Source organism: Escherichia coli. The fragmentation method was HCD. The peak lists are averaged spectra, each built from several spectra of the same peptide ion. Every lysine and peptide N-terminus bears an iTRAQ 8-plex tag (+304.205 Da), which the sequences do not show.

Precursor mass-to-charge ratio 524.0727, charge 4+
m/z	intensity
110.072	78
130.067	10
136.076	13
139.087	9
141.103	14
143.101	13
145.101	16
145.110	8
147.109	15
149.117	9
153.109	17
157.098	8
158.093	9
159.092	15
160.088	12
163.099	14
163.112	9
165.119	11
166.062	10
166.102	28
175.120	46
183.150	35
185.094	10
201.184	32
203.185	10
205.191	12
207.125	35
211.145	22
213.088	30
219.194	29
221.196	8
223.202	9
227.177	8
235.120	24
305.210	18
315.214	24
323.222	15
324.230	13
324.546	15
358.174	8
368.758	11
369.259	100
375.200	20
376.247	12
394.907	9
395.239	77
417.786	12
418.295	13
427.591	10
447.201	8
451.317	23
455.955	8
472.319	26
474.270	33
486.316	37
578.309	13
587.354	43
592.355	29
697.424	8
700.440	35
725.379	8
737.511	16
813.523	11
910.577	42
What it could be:
- KPHPDPLLLVAER (confidence 99%)
Modifications: only the fixed ones
Molecular formula: C82[13C]14H161N25[15N]2O24
Monoisotopic mass: 2092.2618 Da
Bond coverage: 10 of 12
Source protein: Phosphoglycolate phosphatase (gph, P32662)
Species: Escherichia coli
Residues the ladder does not order: P4-D5, A11-E12
Labelled peaks: 110.072 is imm H; 158.093 is y1-NH3; 175.120 is y1; 183.150 is internal-PL-CO; 185.094 is internal-PD-CO; 207.125 is internal-PH-CO; 211.145 is internal-PL; 213.088 is internal-PD; 227.177 is internal-LL; 235.120 is internal-PH; 305.210 is tag ion; 324.230 is internal-PLL; 324.546 is b3^3+; 358.174 is y3-NH3; 369.259 is b1^2+; 375.200 is y3; 395.239 is b5^3+; 417.786 is b2^2+; 427.591 is b6^3+; 447.201 is internal-PHPD; 474.270 is y4; 486.316 is b3^2+; 587.354 is y5; 592.355 is b5^2+; 697.424 is b7^2+; 700.440 is y6; 737.511 is b1; 813.523 is y7; 910.577 is y8